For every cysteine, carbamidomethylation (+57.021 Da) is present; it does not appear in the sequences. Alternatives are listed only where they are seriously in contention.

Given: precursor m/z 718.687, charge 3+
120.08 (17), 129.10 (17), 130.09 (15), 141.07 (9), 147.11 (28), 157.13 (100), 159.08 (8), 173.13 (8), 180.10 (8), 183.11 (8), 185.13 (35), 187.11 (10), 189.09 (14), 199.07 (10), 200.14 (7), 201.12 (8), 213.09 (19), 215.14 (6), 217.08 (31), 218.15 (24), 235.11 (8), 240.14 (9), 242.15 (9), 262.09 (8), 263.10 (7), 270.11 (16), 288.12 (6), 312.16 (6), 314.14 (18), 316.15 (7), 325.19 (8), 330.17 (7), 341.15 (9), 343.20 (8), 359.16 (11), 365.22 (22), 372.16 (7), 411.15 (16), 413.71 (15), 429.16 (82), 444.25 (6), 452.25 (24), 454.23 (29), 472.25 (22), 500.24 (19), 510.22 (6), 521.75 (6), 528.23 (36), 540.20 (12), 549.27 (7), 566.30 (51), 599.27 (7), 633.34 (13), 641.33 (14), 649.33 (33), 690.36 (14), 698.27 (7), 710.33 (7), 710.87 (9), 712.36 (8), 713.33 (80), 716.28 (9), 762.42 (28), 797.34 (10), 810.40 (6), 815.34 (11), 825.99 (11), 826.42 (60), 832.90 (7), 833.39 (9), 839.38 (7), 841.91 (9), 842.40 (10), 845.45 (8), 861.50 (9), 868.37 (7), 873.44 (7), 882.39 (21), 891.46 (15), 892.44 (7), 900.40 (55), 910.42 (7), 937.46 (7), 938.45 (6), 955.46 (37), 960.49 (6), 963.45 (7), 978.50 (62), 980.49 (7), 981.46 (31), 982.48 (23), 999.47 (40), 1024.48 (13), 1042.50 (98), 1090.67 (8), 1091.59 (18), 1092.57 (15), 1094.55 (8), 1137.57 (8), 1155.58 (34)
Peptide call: AIGTEPDTDVLSEIM[Oxidation]NSFAK
P(correct): 99%
Modified residues: oxidation on M15
Chemical formula: C92H148N22O35S
Calculated mass: 2153.0198 Da
Explained intensity: 78%
Bonds covered: 15 of 19
Taxon: Homo sapiens
Neutral mass: 2153.039 Da
Order not shown by the fragments: A1-I2, P6-D9
Fragment assignments: 157.13: a2, 1042.50: y9, 429.16: internal-PDTD, 713.33: y6, 978.50: y9-64, 826.42: y7, 900.40: b9, 566.30: y5, 999.47: b10, 955.46: y8, 528.23: internal-PDTDV, 185.13: b2, 1155.58: y10, 649.33: y6-64, 981.46: b10-18, 217.08: internal-DT, 454.23: b5-18, 762.42: y7-64, 147.11: y1, 218.15: y2, 452.25: y4, 472.25: b5, 365.22: y3, 882.39: b9-18, 213.09: internal-PD, 314.14: internal-PDT, 129.10: y1-18, 120.08: imm F, 270.11: internal-GTE-18, 891.46: y8-64, 130.09: y1-17, 413.71: y7^2+, 189.09: internal-DT-28, 1024.48: y9-18, 199.07: internal-DT-18, 842.40: y15^2+ isotope, 141.07: internal-GT-18, 833.39: y15-17^2+, 242.15: b3, 841.91: y15^2+, 1094.55: b11-18, 325.19: b4-18, 183.11: y3^2+, 235.11: internal-SF, 343.20: b4, 1137.57: y10-18, 262.09: internal-M[Oxidation]N, 201.12: y2-17, 159.08: internal-GT, 549.27: y5-17, 937.46: y8-18, 316.15: internal-TDV, 200.14: y2-18, 330.17: internal-LSE, 832.90: y15-18^2+, 444.25: a5, 521.75: y9^2+, 312.16: internal-LSE-18, 288.12: internal-GTE

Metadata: Sample source (organism): Homo sapiens. Digestion was done with trypsin. Precursor fragmentation: HCD.